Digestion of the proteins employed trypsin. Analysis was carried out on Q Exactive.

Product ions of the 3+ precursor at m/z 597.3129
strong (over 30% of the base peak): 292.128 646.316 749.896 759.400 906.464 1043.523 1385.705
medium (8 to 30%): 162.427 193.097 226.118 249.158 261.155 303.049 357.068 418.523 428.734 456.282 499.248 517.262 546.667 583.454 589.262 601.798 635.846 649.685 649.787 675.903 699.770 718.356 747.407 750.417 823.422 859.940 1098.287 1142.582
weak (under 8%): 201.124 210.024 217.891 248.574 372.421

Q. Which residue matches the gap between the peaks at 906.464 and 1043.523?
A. Measured gap 137.059 versus residue mass 137.059: a match to histidine (H).

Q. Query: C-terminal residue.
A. K (lysine).

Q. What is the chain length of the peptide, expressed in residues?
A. Peptide length = 15 residues.

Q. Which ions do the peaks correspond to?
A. 261.155 = y2 | 292.128 = b3 | 456.282 = int. IDKV | 499.248 = int. LEQQ | 635.846 = y10^2 | 646.316 = y5 | 747.407 = b7 | 749.896 = y12^2 | 759.400 = y6 | 859.940 = y14^2 | 906.464 = y7 | 1043.523 = y8 | 1142.582 = y9 | 1385.705 = y11

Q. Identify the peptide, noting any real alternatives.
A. {"AGYIDKVHFLEQQNK": 0.99}